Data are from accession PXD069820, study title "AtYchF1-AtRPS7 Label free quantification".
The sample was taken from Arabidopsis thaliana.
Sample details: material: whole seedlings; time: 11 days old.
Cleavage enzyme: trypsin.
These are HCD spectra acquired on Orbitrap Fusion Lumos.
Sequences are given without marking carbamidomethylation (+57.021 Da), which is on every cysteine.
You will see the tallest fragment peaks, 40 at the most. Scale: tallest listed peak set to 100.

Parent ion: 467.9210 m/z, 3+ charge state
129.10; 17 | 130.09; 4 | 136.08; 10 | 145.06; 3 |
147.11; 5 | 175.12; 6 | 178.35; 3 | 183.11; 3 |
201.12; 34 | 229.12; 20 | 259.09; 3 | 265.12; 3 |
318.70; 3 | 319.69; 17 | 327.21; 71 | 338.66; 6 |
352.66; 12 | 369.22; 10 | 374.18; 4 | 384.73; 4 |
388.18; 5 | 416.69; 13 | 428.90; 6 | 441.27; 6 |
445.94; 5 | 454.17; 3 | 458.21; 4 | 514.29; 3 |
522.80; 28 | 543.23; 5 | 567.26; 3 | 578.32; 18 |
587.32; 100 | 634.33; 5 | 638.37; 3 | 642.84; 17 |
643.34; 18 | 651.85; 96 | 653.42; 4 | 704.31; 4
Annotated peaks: y9^2 587.32 | y10^2 651.85 | y5^2 327.21 | a2 201.12 | y8^2 522.80 | b2 229.12 | y10-H2O^2 13C 643.34 | y9-H2O^2 578.32 | y10-H2O^2 642.84 | y3 369.22 | Y immonium 136.08 | y7^2 441.27 | y1 175.12 | y6^2 384.73 | y5 653.42 | int EE 259.09 | y8-NH3^2 514.29 | y5-NH3^2 318.70
Peptide call: VEEYLDKRPPR (0.99)
PTMs: none; Chemical formula: C62H100N18O19; Calculated monoisotopic mass: 1400.7412 Da; Matched intensity: 77%; Bond coverage: 8 of 10; Precursor neutral mass: 1400.741 Da; Residues the ladder does not order: K7-R8